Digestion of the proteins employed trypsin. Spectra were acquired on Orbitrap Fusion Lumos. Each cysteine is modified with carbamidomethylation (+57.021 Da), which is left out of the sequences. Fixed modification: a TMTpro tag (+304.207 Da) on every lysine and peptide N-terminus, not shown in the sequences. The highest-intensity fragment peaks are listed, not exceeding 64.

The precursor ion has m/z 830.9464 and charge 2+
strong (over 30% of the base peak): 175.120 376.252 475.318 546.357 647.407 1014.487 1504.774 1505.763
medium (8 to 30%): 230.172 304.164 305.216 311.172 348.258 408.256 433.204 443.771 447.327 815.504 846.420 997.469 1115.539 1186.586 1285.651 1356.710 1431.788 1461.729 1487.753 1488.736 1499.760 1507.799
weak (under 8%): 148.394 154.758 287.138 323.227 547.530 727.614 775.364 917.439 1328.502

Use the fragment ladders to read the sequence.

Charge 2+ and m/z 830.9464 put the neutral mass of the precursor at 1659.878 Da.

y series, reading in from the C-terminus, initial value water plus a proton (19.018):
y1 175.120: +156.102 = R
y2 304.164: +129.044 = E
y3 433.204: +129.040 = E
y 775.364: +342.160 = a gap (residues unknown)
y 917.439: +142.075 = a mass that would fit A + A
y 1014.487: +97.048 = P
y 1115.539: +101.052 = T
y 1186.586: +71.047 = A
y 1285.651: +99.065 = V
MH+ minus the last y ion: 375.23 = A with the terminal +304.21

From a start of one proton (1.007), the b ions read from the N-terminal end:
b1 376.252: +375.245 = A with the terminal +304.21
b2 475.318: +99.066 = V
b3 546.357: +71.039 = A
b4 647.407: +101.050 = T
b6 815.504: +168.097 = a gap that may be A + P (this step gives no order)

Between the cleavages of b 815.504 and y 917.439, by the precursor mass: 71.05 = A
Between the cleavages of b 815.504 and y 775.364, by the precursor mass: 71.02 = A

Result: AVATPAA<342.160>EER, incomplete where a mass is shown.

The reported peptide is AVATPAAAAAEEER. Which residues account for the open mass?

AAAE weighs 342.154, for the gap of 342.160.
Calculated mass 1659.875 Da; observed 1659.878 Da.

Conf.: 0.99
Peak labels: 175.120: y1 | 287.138: y2-NH3 | 304.164: y2 | 305.216: tag ion | 311.172: internal PAAA | 348.258: a1 | 376.252: b1 | 433.204: y3 | 447.327: a2 | 475.318: b2 | 546.357: b3 | 647.407: b4 | 775.364: y7 | 815.504: b6 | 917.439: y9 | 997.469: y10-NH3 | 1014.487: y10 | 1115.539: y11 | 1186.586: y12 | 1285.651: y13